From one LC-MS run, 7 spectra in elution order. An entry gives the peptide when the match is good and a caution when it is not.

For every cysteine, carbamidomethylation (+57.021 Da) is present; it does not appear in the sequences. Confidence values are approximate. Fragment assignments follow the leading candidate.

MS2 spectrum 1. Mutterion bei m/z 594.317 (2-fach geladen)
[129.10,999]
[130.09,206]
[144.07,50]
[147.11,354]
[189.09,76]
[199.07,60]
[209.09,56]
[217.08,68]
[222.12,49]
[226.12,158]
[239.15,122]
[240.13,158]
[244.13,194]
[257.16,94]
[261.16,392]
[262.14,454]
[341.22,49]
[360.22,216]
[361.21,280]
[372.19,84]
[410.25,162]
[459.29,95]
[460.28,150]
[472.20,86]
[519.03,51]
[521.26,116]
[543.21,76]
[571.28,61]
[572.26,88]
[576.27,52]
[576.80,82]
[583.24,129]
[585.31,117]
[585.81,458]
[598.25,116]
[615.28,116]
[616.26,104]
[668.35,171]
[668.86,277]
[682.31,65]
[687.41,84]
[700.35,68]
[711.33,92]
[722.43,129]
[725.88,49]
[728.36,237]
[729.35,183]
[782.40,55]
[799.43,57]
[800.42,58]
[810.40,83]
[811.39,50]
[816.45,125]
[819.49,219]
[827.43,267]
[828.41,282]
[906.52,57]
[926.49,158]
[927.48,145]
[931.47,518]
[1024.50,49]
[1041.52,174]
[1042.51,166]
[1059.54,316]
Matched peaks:
147.11,y1 +K
262.14,y2 +N[Deamidated]
361.21,y3 +V
460.28,y4 +V
687.41,y6 +NI
816.45,y7 +E
931.47,y8 +D
1059.54,y9 +Q
257.16,b2 +KQ
372.19,b3 +D
615.28,b5 +EN
728.36,b6 +I
827.43,b7 +V
926.49,b8 +V
1041.52,b9 +N[Deamidated]
521.26,b9++
129.10,y1-H2O
130.09,y1-NH3
244.13,y2-H2O
799.43,y7-NH3
1042.51,y9-NH3
239.15,b2-H2O
240.13,b2-NH3
598.25,b5-NH3
711.33,b6-NH3
810.40,b7-NH3
1024.50,b9-NH3
585.31,p-H2O++
585.81,p-NH3++
472.20,internal DENI
Call: KQDENIVVN[Deamidated]K
Probability correct: 90%
Not ruled out: KQDEN[Deamidated]IVVNK - 5%

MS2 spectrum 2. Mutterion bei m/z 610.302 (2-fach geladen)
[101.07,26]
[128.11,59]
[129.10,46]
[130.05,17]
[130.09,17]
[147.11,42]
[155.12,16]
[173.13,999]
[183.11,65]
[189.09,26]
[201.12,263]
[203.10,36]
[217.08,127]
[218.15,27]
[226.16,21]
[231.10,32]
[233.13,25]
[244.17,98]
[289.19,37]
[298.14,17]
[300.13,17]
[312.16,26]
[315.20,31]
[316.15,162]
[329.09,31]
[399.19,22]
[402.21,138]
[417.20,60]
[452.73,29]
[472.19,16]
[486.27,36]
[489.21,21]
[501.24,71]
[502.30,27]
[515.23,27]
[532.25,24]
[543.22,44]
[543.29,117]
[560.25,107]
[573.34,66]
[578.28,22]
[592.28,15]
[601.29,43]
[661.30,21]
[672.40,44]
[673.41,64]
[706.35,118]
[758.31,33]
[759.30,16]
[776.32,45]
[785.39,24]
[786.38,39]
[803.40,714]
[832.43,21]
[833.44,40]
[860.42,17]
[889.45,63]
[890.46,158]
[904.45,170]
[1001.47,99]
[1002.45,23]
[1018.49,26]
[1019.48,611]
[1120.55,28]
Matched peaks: none
Call: no peptide assigned

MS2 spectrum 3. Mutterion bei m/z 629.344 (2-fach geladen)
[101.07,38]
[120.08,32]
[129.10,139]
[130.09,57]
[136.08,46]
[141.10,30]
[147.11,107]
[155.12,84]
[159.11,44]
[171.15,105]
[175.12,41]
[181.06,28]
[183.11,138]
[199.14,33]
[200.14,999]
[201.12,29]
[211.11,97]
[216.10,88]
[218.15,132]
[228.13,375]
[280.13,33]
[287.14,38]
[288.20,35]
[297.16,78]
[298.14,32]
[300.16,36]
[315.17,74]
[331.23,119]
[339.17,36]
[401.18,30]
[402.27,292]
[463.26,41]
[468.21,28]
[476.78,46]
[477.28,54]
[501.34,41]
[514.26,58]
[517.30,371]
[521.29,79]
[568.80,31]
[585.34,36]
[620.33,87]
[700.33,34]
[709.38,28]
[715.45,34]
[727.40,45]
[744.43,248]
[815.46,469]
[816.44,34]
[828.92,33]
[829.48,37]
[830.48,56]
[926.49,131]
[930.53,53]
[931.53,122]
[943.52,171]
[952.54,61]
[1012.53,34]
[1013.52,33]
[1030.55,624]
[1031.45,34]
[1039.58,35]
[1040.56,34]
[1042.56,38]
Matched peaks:
147.11,y1 +K
218.15,y2 +A
331.23,y3 +L
402.27,y4 +A
517.30,y5 +N[Deamidated]
744.43,y7 +NL
815.46,y8 +A
943.52,y9 +Q
1030.55,y10 +S
228.13,b2 +NL
315.17,b3 +S
514.26,b5 +QA
129.10,y1-H2O
130.09,y1-NH3
201.12,y2-NH3
727.40,y7-NH3
926.49,y9-NH3
1012.53,y10-H2O
1013.52,y10-NH3
211.11,b2-NH3
297.16,b3-H2O
298.14,b3-NH3
200.14,a2
216.10,internal SQ
287.14,internal SQA
300.16,internal LN[Deamidated]A
401.18,internal SQAN
101.07,imm. Q
Call: NLSQANLN[Deamidated]ALAK
Probability correct: 99%
Protein: transketolase (KIW84_066448, A0A9D4WI64)

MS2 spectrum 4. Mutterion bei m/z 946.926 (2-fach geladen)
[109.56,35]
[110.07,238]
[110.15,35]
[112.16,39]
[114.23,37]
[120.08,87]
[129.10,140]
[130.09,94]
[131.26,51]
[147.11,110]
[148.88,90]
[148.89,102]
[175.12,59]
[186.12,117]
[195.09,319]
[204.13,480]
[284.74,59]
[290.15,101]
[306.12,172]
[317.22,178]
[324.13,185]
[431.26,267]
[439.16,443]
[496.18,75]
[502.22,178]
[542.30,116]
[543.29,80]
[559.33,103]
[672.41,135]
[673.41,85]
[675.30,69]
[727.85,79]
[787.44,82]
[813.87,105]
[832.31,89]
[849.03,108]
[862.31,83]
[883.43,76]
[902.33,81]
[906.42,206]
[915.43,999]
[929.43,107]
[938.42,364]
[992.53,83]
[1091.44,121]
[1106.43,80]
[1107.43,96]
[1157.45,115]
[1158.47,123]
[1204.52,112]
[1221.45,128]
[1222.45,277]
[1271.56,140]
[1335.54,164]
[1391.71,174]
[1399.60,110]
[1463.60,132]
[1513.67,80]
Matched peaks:
147.11,y1 +K
204.13,y2 +G
317.22,y3 +I
431.26,y4 +N
559.33,y5 +Q
672.41,y6 +I
787.44,y7 +D
727.85,y14++
195.09,b2 +HG
324.13,b3 +E
439.16,b4 +N[Deamidated]
496.18,b5 +G
902.33,b9
1106.43,b11 +GF
1221.45,b12 +D
129.10,y1-H2O
130.09,y1-NH3
186.12,y2-H2O
542.30,y5-NH3
306.12,b3-H2O
1157.45,b12-CH4SO
938.42,p-NH3++
110.07,imm. H
120.08,imm. F
1107.43,b11 M+1
Call: HGEN[Deamidated]GSTM[Oxidation]AGFDIQNIGK
Probability correct: 99%

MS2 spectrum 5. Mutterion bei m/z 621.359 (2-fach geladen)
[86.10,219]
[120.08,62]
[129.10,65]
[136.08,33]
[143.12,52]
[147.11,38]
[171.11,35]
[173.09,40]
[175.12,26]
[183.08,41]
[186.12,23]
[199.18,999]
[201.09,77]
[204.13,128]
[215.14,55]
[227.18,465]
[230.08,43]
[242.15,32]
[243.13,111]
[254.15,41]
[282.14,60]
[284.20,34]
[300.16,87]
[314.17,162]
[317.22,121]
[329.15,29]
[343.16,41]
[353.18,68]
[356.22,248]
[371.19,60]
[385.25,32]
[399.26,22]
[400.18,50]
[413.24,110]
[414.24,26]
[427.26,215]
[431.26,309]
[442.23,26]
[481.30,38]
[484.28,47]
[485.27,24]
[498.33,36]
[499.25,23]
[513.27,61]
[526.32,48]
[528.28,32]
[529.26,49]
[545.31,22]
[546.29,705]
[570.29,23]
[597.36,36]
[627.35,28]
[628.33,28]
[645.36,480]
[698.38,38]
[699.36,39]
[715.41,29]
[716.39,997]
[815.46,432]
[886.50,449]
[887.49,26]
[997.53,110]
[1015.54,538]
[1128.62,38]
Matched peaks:
147.11,y1 +K
204.13,y2 +G
317.22,y3 +L
431.26,y4 +N
546.29,y5 +N[Deamidated]
645.36,y6 +V
716.39,y7 +A
815.46,y8 +V
886.50,y9 +A
1015.54,y10 +E
1128.62,y11 +L
227.18,b2 +LL
356.22,b3 +E
427.26,b4 +A
526.32,b5 +V
597.36,b6 +A
129.10,y1-H2O
186.12,y2-H2O
414.24,y4-NH3
529.26,y5-NH3
628.33,y6-NH3
997.53,y10-H2O
199.18,a2
399.26,a4
498.33,a5
143.12,internal AV-CO
171.11,internal AV
173.09,internal EA-CO
183.08,internal EA-H2O
201.09,internal EA
215.14,internal LE-CO
230.08,internal N[Deamidated]N
242.15,internal AVA
243.13,internal LE
282.14,internal EAV-H2O
300.16,internal EAV
314.17,internal LEA
329.15,internal VN[Deamidated]N
343.16,internal N[Deamidated]NL
371.19,internal EAVA
400.18,internal AVN[Deamidated]N
413.24,internal LEAV
442.23,internal VN[Deamidated]NL
86.10,imm. L/I
Call: LLEAVAVN[Deamidated]NLGK
Probability correct: 98%

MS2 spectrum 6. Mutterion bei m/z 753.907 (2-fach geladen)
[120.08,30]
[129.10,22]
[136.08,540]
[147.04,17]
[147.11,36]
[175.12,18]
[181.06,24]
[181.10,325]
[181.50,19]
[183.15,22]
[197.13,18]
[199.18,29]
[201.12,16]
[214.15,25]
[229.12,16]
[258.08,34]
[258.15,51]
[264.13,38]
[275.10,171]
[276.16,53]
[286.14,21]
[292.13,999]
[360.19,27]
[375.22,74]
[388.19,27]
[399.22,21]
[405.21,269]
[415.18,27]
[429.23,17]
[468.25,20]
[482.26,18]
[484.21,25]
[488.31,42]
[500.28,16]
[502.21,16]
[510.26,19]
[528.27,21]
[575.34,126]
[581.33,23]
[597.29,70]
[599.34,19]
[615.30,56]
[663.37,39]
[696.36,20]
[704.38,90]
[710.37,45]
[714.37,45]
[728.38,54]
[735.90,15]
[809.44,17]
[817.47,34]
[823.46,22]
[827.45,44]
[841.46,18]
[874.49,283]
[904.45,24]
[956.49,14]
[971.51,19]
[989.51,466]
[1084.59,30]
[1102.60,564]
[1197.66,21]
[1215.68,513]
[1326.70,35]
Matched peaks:
147.11,y1 +K
276.16,y2 +E
375.22,y3 +V
488.31,y4 +L
575.34,y5 +S
704.38,y6 +E
817.47,y7 +L
874.49,y8 +G
989.51,y9 +N[Deamidated]
1102.60,y10 +I
1215.68,y11 +I
292.13,b2 +YQ
405.21,b3 +I
129.10,y1-H2O
258.15,y2-H2O
429.23,y8-NH3++
971.51,y9-H2O
1084.59,y10-H2O
1197.66,y11-H2O
599.34,y11-H2O++
663.37,y12-H2O++
275.10,b2-NH3
388.19,b3-NH3
264.13,a2
201.12,internal SL
229.12,internal IN[Deamidated]
286.14,internal IN[Deamidated]G
399.22,internal IIN[Deamidated]G
415.18,internal N[Deamidated]GLE
136.08,imm. Y
Call: YQIIN[Deamidated]GLESLVEK
Probability correct: 99%
Protein: Retention in endoplasmic reticulum protein 1 (KIW84_057145, A0A9D5ANF8)

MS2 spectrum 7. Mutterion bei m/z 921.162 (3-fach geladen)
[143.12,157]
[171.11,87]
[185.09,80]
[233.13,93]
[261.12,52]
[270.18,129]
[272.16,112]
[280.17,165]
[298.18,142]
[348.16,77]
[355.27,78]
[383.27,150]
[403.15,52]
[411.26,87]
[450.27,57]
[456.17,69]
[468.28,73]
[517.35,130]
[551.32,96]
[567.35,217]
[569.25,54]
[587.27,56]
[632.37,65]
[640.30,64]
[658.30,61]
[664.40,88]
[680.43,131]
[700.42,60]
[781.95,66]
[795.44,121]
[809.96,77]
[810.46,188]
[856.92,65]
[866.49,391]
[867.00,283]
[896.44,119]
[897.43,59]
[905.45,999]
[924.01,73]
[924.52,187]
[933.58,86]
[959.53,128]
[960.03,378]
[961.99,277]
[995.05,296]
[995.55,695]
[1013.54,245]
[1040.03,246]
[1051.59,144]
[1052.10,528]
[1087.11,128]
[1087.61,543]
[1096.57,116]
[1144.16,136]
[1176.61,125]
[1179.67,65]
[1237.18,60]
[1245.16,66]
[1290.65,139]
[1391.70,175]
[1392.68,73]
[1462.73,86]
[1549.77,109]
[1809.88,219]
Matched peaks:
517.35,y4
632.37,y5 +D
795.44,y6 +Y
1013.54,y8 +FA
1176.61,y9 +Y
1290.65,y10 +N
1391.70,y11 +T
1462.73,y12 +A
1549.77,y13 +S
856.92,y14++ +Y
1809.88,y15 +P
905.45,y15++
961.99,y16++ +I
1040.03,y18++ +GV
1096.57,y19++ +I
1245.16,y22++ +PSL
171.11,b2 +GL
272.16,b3 +T
896.44,y15-H2O++
551.32,b6-H2O
664.40,b7-H2O
933.58,b10-H2O
143.12,a2
185.09,internal PS
233.13,internal PY-CO
261.12,internal PY
270.18,internal IGV
280.17,internal PSL-H2O
298.18,internal PSL
348.16,internal PYS
383.27,internal LIGV
411.26,internal PSLI
468.28,internal PSLIG
567.35,internal PSLIGV
Call: GLTPSLIGVIPYSATNYFAYDTLRK via the M+1 peak
Probability correct: 99%
Protein: Adenine nucleotide transporter bt1 (KIW84_051024, A0A9D4WKY1)

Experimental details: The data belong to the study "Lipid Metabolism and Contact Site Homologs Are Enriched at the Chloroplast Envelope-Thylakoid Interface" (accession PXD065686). Sampled organism(s): Lathyrus oleraceus. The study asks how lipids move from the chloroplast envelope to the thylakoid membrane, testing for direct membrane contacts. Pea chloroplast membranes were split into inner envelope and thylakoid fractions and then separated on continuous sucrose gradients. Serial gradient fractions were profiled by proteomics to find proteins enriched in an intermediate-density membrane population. Experimental condition: material: chloroplast membrane fraction; extract: sucrose gradient membrane fraction, in-gel tryptic digest. Protease used: trypsin. Measured on Orbitrap Eclipse.